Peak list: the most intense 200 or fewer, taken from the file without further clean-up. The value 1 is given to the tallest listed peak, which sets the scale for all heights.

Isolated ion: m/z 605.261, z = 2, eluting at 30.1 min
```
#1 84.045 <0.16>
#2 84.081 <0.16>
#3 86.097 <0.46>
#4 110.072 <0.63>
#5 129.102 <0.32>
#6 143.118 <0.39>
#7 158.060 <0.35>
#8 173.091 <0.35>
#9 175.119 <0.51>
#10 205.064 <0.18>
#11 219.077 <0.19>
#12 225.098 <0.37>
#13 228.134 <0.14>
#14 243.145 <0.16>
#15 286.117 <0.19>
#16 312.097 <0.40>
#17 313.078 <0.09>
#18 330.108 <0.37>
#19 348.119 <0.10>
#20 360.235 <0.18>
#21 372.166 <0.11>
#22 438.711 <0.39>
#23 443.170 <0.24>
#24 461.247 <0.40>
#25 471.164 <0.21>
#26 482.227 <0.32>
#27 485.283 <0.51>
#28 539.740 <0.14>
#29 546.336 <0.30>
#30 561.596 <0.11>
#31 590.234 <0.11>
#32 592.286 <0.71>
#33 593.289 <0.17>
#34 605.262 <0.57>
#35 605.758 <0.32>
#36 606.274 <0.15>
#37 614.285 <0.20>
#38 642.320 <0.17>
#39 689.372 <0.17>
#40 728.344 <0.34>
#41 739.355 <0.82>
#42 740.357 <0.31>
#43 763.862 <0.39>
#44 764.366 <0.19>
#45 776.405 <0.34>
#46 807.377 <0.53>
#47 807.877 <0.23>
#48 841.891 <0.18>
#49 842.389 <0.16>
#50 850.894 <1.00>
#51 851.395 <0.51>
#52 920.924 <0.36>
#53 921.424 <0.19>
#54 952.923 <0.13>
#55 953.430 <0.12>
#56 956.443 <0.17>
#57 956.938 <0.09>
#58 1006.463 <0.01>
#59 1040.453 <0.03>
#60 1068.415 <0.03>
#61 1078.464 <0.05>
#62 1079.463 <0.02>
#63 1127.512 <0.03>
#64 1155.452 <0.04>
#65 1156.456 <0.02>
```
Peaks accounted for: [(175.119, "y1"), (461.247, "y5"), (592.286, "y6"), (739.355, "y7"), (438.711, "y8++"), (482.227, "y9++"), (1078.464, "y10"), (539.740, "y10++"), (471.164, "b4"), (219.077, "a2"), (443.170, "a4"), (605.262, "p++"), (372.166, "SHF internal"), (110.072, "H immonium"), (593.289, "y6 13C"), (740.357, "y7 13C"), (1079.463, "y10 13C")]
Assignment: MDSHFMGAASR (confidence 0.99)
Modifications: none | Formula: C49H76N16O16S2 | Explained intensity: 33% | Backbone bonds with an ion: 7 of 10 | Organism: Mus musculus | Order taken from the database: G7-S10

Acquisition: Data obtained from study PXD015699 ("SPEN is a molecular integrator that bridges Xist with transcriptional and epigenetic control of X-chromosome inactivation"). The sample is from Mus musculus. Conditions of this sample: material: nuclear extract; extract: GFP-trap immunoprecipitate. Proteins were subjected to digestion with trypsin. Measured on Q Exactive HF-X (HCD).